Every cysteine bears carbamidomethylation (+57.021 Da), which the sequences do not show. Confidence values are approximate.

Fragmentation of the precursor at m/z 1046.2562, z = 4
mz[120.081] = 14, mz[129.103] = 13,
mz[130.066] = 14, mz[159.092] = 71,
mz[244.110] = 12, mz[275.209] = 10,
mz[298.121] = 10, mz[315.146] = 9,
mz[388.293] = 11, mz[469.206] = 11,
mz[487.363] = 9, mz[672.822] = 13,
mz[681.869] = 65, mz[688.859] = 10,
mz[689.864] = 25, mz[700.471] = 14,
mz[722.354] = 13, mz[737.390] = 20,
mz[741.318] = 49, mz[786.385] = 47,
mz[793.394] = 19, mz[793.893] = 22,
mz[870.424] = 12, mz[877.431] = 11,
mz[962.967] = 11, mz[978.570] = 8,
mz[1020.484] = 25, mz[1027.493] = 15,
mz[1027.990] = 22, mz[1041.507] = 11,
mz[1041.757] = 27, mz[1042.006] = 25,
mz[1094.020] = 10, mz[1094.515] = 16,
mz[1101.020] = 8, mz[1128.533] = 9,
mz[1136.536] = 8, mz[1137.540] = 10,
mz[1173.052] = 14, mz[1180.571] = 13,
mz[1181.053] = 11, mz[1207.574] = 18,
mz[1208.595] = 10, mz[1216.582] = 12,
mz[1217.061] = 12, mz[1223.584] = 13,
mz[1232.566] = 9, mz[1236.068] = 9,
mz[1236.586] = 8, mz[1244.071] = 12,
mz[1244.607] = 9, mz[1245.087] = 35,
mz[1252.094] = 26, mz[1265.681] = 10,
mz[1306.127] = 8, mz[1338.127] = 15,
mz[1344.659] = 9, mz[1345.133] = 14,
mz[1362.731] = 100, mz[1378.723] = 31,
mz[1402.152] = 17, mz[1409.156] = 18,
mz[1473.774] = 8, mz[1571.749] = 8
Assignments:
| m/z | ion |
|---|---|
| 1362.73 | y12 |
| 159.09 | immonium W |
| 681.87 | y12++ |
| 741.32 | b7-NH3 |
| 786.39 | b15-NH3++ |
| 1245.09 | b25-NH3++ |
| 1041.76 | prec-H2O++++ |
| 1020.48 | b20-NH3++ |
| 1042.01 | prec-NH3++++ |
| 737.39 | y13-NH3++ |
| 1207.57 | b12-NH3 |
| 1402.15 | b27-NH3++ |
| 1094.52 | b21-NH3++ M+1 |
| 1338.13 | b26-NH3++ |
| 120.08 | immonium F |
| 700.47 | y6 |
| 1173.05 | b23-NH3++ |
| 722.35 | b14-NH3++ |
| 672.82 | b13-NH3++ |
| 1180.57 | y33+++ |
| 129.10 | y1-H2O |
| 244.11 | internal GW |
| 870.42 | b17-NH3++ |
| 469.21 | b5-H2O |
| 962.97 | b19-NH3++ |
| 388.29 | y3 |
| 1094.02 | b21-NH3++ |
| 1265.68 | y11 |
| 275.21 | y2 |
| 1137.54 | b22-NH3++ |
| 315.15 | internal WQ |
| 1232.57 | b35+++ |
| 487.36 | y4 |
| 1571.75 | b15-NH3 |
| 978.57 | y8 |
| 1473.77 | y13-NH3 |
Peptide candidates:
1. QATADRDPAGLQHVQPAGQDFSASGWQPGTEYDNVVLKK (60%)
2. something else (40%)

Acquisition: Material from Homo sapiens was analysed. Cleavage enzyme: trypsin. The peptide ions were fragmented by HCD.